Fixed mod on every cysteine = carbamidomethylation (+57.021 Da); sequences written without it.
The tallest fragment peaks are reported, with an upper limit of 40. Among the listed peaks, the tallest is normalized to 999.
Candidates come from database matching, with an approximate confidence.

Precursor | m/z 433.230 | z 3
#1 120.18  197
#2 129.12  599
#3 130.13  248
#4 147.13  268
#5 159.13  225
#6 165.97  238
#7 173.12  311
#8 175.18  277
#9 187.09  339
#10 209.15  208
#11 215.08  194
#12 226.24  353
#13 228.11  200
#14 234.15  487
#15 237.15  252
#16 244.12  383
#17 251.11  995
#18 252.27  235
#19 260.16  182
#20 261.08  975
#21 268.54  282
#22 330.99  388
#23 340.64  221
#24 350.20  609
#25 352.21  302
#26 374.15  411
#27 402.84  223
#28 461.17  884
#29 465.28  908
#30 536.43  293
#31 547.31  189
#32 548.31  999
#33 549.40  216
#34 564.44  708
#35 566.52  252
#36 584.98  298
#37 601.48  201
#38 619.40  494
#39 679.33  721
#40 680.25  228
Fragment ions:
ion	m/z
y1 +K	147.13
y2 +N	261.08
y3 +I	374.15
y4 +S	461.17
y5 +S	548.31
y6 +A	619.40
b2 +IH	251.11
b3 +V	350.20
b4 +D	465.28
b5 +V	564.44
b6 +D	679.33
b6++	340.64
y1-H2O	129.12
y5 isotope	549.40
b6 isotope	680.25
Best match: IHVDVDASSINK
Conf.: 99%
Mods: none; Monoisotopic mass: 1296.6674 Da; Matched intensity: 58%; Bonds covered: 10 of 11; Observed mass: 1296.668 Da

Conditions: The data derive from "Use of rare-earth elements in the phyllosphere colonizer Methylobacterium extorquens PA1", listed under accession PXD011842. Derived from Methylorubrum extorquens PA1. The sample: strain: PA1; material: bacterial cells. Protein digestion was performed with trypsin. Spectra from Orbitrap Fusion, fragmentation method HCD. Fragment m/z values are accurate only to about 0.5.